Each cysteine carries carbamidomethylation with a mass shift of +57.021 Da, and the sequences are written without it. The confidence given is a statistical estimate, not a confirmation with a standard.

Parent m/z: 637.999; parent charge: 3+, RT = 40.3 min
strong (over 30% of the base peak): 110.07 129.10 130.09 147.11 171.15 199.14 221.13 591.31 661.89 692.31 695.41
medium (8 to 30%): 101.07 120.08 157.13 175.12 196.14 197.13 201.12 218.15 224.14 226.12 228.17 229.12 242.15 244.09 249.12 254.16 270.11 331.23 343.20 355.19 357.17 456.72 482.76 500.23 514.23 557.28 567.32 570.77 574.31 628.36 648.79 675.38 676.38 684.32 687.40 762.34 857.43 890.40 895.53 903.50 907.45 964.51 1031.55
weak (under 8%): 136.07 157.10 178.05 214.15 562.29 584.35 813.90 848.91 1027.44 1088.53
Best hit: VVSPERYEQHLQDLAK
Certainty: 99%
Mods: none | Source protein: Probable cytochrome c oxidase subunit 2 (ctaC, Q9X814) | Organism: Streptomyces coelicolor | Precursor neutral mass: 1910.975 Da
Annotated peaks: 101.07 imm. Q, 110.07 imm. H, 129.10 y(1)-H2O+, 130.09 y(1)-NH3+, 136.07 imm. Y, 147.11 y(1)+, 171.15 a(2)+, 199.14 b(2)+, 201.12 y(2)-NH3+, 218.15 y(2)+, 331.23 y(3)+, 357.17 internal LQD, 574.31 y(5)+, 687.40 y(6)+, 848.91 y(14)-NH3++, 857.43 y(14)++, 1088.53 b(9)+

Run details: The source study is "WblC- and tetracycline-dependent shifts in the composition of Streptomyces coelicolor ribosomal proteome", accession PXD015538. Species sampled: Streptomyces coelicolor A3(2). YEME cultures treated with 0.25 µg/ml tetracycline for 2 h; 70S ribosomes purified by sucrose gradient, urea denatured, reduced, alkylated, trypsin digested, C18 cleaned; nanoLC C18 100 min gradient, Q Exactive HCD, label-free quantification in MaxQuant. Experimental condition: strain: A3(2); material: 70S ribosome fraction; genotype: wild type; treatment: untreated. Proteolytic enzyme: trypsin. Setup: Q Exactive, HCD.